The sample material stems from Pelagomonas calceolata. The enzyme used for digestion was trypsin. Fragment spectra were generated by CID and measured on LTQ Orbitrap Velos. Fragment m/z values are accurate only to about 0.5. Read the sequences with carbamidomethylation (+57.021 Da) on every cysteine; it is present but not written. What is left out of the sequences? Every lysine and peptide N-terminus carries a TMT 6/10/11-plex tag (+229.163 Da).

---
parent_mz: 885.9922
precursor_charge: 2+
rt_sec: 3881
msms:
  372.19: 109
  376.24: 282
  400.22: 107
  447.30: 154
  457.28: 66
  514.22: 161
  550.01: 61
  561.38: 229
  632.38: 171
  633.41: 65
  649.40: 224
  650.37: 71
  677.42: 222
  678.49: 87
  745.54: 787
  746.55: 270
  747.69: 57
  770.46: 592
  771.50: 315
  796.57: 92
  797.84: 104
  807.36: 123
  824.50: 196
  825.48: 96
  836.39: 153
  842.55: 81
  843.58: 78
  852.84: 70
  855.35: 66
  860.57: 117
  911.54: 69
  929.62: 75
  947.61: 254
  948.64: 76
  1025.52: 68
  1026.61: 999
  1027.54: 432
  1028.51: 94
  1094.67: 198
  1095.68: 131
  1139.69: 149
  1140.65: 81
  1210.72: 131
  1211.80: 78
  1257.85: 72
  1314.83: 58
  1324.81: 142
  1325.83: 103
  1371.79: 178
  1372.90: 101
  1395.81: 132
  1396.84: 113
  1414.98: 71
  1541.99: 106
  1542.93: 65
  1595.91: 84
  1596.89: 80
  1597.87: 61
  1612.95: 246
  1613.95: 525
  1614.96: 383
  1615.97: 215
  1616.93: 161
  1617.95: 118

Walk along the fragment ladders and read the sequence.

The 2+ precursor ion, m/z 885.9922, has neutral mass 1769.970 Da.

y series (read from the C-terminus; start 19.018, water plus a proton):
y1 376.24: +357.22 = K(+229.16)
y2 447.30: +71.06 = A
y3 561.38: +114.08 = N
y4 632.38: +71.00 = A
y5 745.54: +113.16 = L/I
y6 860.57: +115.03 = D
y7 947.61: +87.04 = S
y8 1094.67: +147.06 = F
y9 1257.85: +163.18 = Y
y10 1314.83: +56.98 = G
y11 1371.79: +56.96 = G
Interval from the last y ion to the full peptide (MH+): 399.19 = a gap that fits A + V, or G + L/I, after taking off the terminal +229.16 (order open)

b series, N-terminal residue first, counted from a proton (1.007):
b2 400.22: +399.21 = a gap that fits A + V, or G + L/I, after taking off the terminal +229.16 (order open)
b3 457.28: +57.06 = G
b5 677.42: +220.14 = a gap that fits G + Y (order open)
b6 824.50: +147.08 = F
b7 911.54: +87.04 = S
b8 1026.61: +115.07 = D
b9 1139.69: +113.08 = L/I
b10 1210.72: +71.03 = A
b11 1324.81: +114.09 = N
b12 1395.81: +71.00 = A
From the end of the b ladder to the whole peptide (MH+, less water): 357.16 = K(+229.16)

Combined: [gap 399.21]GGYFSDLANAK. These steps give only the mass of each gap. L stands for leucine or isoleucine, which have the same mass.

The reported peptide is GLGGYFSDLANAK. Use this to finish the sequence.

(+229.16)-GL weighs 399.268, for the gap of 399.21.
Total: 1769.972 Da calculated, 1769.970 Da from the precursor.

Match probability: 99%
Peak labels: 376.24 = y1, 447.30 = y2, 561.38 = y3, 632.38 = y4, 745.54 = y5, 860.57 = y6, 947.61 = y7, 1094.67 = y8, 1257.85 = y9, 1314.83 = y10, 1371.79 = y11, 400.22 = b2, 457.28 = b3, 677.42 = b5, 824.50 = b6, 911.54 = b7, 1026.61 = b8, 1139.69 = b9, 1210.72 = b10, 1324.81 = b11, 1395.81 = b12, 842.55 = y6-18, 929.62 = y7-18, 372.19 = a2, 649.40 = a5, 633.41 = y4 M+1, 678.49 = b5 M+1, 746.55 = y5 M+1, 825.48 = b6 M+1, 948.64 = y7 M+1, 1027.54 = b8 M+1, 1095.68 = y8 M+1, 1140.65 = b9 M+1, 1211.80 = b10 M+1, 1325.83 = b11 M+1, 1372.90 = y11 M+1, 1396.84 = b12 M+1